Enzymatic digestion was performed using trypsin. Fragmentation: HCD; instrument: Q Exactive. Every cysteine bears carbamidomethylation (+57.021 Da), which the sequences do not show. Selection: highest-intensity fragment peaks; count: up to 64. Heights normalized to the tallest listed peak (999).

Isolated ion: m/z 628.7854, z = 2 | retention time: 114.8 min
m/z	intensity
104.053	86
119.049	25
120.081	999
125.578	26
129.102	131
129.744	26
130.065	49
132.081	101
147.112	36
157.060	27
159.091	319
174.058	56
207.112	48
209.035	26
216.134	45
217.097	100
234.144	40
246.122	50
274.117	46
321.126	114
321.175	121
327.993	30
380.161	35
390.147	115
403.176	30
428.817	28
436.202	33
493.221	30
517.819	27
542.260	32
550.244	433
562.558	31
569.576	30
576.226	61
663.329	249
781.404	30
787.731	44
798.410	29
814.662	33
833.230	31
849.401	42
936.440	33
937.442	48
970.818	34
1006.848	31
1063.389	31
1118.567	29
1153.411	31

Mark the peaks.
ion	m/z
y1	147.112
y2	234.144
y3	321.175
y4	436.202
y5	493.221
y6	550.244
y7	663.329
y8	849.401
y9	936.440
y10^2+	542.260
b1	174.058
b2	321.126
y1-18	129.102
y2-18	216.134
b3-18	390.147
b4-18	576.226
a3	380.161
internal SW-28	246.122
internal SW	274.117
Imm-M	104.053
Imm-F	120.081
Imm-W	159.091

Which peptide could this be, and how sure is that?
(+42.01)-MFSWIGGDSSK (high, 99%)

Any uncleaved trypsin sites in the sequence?
None.